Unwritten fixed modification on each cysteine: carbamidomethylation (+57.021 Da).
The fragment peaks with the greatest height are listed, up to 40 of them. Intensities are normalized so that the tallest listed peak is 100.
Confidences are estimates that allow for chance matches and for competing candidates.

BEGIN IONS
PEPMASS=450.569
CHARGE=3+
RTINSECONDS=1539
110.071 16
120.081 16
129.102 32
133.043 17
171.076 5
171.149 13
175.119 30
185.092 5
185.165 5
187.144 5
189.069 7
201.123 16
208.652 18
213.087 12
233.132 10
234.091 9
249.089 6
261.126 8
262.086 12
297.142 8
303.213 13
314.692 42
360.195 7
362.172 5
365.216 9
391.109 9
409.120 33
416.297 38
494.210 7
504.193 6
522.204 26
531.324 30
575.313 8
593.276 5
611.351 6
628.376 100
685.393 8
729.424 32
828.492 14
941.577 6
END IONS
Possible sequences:
  CTM(+15.99)LVTPDLKR, 99%
Cleavages seen: 9 of 10; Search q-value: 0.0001; From protein: Myomesin-2 (MYOM2, P54296); Position in protein: 299-309; Taxon: Homo sapiens
Annotated peaks:
133.043  a1
175.119  y1
185.092  internal PD-CO
201.123  internal VT
208.652  y3++
213.087  internal PD
233.132  internal M(+15.99)L-CO
234.091  a2
249.089  internal TM(+15.99)
261.126  internal M(+15.99)L
262.086  b2
303.213  y2
314.692  y5++
360.195  internal M(+15.99)LV
362.172  internal TM(+15.99)L
365.216  y6++
391.109  b3-H2O
409.120  b3
416.297  y3
494.210  a4
504.193  b4-H2O
522.204  b4
531.324  y4
611.351  y5-NH3
628.376  y5
729.424  y6
828.492  y7
941.577  y8

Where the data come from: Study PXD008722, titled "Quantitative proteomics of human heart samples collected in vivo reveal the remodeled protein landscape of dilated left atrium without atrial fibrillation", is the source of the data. The analysed material came from Homo sapiens. Sample conditions: material: right atrium biopsy; clinical group: mitral valve regurgitation; fraction: 12. The digesting enzyme was trypsin. Run on Q Exactive, fragmented with HCD.